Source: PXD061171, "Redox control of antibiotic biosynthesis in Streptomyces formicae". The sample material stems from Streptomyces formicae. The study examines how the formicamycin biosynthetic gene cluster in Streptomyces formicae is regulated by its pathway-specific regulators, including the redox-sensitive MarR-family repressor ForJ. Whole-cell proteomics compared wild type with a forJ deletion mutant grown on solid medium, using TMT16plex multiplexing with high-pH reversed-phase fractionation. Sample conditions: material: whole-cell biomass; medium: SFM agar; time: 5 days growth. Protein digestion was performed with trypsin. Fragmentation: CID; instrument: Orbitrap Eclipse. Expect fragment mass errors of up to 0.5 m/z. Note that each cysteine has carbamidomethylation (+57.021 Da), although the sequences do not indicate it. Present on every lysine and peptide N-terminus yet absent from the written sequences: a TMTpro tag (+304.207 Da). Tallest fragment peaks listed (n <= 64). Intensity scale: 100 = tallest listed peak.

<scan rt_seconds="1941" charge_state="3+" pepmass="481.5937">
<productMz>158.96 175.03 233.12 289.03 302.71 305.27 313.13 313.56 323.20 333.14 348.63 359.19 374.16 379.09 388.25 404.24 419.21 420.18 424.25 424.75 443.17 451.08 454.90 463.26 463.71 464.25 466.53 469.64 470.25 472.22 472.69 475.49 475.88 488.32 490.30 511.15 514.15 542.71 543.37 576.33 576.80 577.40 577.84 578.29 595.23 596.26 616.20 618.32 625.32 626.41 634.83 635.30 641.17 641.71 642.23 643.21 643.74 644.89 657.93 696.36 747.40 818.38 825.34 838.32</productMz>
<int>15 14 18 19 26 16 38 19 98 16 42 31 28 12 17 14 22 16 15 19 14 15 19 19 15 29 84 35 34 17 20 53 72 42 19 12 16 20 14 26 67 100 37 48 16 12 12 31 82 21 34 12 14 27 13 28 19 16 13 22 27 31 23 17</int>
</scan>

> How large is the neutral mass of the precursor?
Mass (neutral) 1441.759 Da, computed as (m/z − 1.00728) × 3.

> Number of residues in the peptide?
It has 10 residues.

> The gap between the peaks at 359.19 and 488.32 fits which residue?
Taking the difference yields 129.13, in agreement with glutamate (E), residue mass 129.04.

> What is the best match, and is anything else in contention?
NAQEAHEAIR
Confidence: almost certain, 99%
Other candidates: none found

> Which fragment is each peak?
175.03	y1
313.13	y5++
348.63	y6++
359.19	y3
419.21	b1
472.22	b2-H2O
475.88	precursor-H2O+++
488.32	y4
490.30	b2
542.71	b7++
618.32	b3
625.32	y5
626.41	y5 13C
634.83	b9++
696.36	y6
747.40	b4
818.38	b5
825.34	y7

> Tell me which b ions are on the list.
b1, b2, b3, b4, b5, b7 and b9.

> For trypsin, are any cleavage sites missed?
None were missed.